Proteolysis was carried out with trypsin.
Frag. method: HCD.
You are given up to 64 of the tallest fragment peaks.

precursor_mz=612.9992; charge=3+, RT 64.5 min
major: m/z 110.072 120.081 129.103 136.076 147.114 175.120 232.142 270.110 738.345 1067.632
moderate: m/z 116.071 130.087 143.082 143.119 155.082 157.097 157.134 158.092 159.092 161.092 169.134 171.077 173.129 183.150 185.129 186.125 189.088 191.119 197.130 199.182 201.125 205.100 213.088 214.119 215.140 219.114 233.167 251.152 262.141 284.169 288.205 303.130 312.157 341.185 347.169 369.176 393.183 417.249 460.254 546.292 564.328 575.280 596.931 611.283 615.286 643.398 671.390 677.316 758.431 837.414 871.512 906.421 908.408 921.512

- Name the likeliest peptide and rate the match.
  STNVGPDVPVIDFVLHK 0.99

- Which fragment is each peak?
  m/z 110.072: imm(H)
m/z 120.081: imm(F)
m/z 129.103: y1-18
m/z 130.087: y1-17
m/z 147.114: y1
m/z 161.092: a2
m/z 171.077: b2-18
m/z 189.088: b2
m/z 270.110: internal GPD
m/z 284.169: y2
m/z 303.130: b3
m/z 312.157: internal PDV
m/z 369.176: internal VGPD
m/z 643.398: y5
m/z 758.431: y6
m/z 871.512: y7
m/z 1067.632: y9

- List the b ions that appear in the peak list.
  b2 and b3.